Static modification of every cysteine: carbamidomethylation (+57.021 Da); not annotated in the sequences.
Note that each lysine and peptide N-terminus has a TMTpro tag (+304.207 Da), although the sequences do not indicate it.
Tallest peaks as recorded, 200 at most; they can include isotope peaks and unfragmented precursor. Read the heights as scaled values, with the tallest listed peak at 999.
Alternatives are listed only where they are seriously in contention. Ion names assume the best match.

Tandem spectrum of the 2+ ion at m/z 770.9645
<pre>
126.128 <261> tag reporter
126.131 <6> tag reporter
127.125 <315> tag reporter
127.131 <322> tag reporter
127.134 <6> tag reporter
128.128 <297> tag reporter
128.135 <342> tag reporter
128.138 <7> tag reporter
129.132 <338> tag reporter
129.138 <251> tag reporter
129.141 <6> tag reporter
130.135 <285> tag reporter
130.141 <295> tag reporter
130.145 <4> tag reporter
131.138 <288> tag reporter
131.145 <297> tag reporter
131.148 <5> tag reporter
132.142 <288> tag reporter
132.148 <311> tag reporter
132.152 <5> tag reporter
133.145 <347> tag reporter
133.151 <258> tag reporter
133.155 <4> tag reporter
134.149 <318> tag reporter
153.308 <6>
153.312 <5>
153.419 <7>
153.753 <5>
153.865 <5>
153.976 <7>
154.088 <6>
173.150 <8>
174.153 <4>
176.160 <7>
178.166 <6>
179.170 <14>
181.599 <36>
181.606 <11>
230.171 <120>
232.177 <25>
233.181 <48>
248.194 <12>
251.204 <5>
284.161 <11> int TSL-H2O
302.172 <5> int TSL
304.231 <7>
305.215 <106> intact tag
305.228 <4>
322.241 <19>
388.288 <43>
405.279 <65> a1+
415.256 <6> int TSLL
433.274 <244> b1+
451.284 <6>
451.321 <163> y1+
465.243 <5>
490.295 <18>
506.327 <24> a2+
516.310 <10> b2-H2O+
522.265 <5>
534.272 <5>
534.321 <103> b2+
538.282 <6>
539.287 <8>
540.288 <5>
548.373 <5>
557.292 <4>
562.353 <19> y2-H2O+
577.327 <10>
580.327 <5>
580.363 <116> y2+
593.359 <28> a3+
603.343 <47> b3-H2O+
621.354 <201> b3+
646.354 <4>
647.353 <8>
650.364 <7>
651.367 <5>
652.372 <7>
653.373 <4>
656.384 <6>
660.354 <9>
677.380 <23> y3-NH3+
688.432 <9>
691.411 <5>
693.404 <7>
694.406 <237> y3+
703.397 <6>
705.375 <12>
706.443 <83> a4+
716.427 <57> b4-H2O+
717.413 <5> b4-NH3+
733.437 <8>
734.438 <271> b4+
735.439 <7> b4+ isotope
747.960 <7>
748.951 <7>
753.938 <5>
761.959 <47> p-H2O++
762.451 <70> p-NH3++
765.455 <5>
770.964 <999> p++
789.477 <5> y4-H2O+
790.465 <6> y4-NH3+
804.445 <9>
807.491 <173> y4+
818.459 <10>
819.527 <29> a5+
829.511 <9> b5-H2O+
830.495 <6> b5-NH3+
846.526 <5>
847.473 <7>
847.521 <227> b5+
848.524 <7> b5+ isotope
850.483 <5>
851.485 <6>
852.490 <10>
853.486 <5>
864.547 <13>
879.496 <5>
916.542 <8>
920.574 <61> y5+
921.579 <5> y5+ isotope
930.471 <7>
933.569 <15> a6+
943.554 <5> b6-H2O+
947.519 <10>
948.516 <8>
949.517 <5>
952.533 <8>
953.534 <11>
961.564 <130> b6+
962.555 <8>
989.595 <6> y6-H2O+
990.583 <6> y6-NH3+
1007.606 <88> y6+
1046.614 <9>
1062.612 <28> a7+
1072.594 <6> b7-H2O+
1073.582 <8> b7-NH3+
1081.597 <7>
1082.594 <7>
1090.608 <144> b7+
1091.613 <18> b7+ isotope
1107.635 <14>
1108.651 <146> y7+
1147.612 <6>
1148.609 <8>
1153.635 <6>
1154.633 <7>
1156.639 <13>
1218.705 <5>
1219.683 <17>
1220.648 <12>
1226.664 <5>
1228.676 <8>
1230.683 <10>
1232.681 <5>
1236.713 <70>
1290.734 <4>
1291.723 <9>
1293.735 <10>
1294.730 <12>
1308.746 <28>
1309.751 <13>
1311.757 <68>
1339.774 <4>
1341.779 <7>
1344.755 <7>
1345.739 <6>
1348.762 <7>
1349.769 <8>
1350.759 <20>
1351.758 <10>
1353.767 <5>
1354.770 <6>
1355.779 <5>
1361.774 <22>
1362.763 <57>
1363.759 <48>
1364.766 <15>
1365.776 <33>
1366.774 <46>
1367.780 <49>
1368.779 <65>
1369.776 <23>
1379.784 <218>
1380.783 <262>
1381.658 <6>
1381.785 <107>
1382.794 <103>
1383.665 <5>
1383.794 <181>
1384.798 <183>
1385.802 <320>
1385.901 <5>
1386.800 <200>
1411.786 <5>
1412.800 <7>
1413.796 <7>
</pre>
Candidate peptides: {"QTSLLNEK": 0.99}
PTMs: only the fixed ones
Chemical formula: C55[13C]14H119N13[15N]4O21
Calculated mass: 1539.9118 Da
Error: +1.7 ppm
Share of listed intensity explained: 74%
Cleavages seen: 7 of 7
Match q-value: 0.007
Source protein: Myoferlin (Myof, Q69ZN7)
Protein positions: 103-110
Species: Mus musculus
Measured neutral mass: 1539.914 Da
Residues whose order the peaks leave open: none

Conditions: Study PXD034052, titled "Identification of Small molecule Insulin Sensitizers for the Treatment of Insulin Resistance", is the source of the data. Biological source: Mus musculus. The protein sample was treated with trypsin for digestion. The instrument in this experiment was Orbitrap Eclipse; ions were fragmented by HCD.